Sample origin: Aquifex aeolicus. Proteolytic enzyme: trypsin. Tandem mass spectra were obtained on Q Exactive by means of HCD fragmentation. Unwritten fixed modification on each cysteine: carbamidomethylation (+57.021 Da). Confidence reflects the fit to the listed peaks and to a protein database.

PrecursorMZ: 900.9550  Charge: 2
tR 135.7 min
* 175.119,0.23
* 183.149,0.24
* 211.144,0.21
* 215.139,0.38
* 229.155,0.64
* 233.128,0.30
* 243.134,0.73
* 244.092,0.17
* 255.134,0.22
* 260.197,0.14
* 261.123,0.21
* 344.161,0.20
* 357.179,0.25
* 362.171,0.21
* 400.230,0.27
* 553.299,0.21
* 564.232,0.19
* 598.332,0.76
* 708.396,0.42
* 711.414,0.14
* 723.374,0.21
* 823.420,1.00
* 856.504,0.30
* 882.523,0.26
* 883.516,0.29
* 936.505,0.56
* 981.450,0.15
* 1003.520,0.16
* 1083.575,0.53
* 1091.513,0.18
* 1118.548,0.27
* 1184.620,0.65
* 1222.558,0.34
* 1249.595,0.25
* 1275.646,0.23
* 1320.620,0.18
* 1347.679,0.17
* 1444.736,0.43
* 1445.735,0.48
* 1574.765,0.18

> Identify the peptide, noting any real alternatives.
LENPYTFIN(+0.98)GYDIIK
P(correct): 0.99

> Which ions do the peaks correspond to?
y2: 260.20
y6: 708.40
y7: 823.42
y8: 936.51
y9: 1083.58
y10: 1184.62
y11: 1347.68
y12: 1444.74
b2: 243.13
b3: 357.18
a2: 215.14
int. PY-CO: 233.13
int. EN: 244.09
int. PY: 261.12
int. PYT-H2O: 344.16
int. PYT: 362.17
y12 isotope: 1445.74

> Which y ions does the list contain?
y2, y6, y7, y8, y9, y10, y11 and y12.

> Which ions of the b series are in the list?
b2 and b3.

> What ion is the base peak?
At m/z 823.420: y7, corresponding to the last 7 residues (NGYDIIK), charge 1+.

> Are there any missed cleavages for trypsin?
Zero.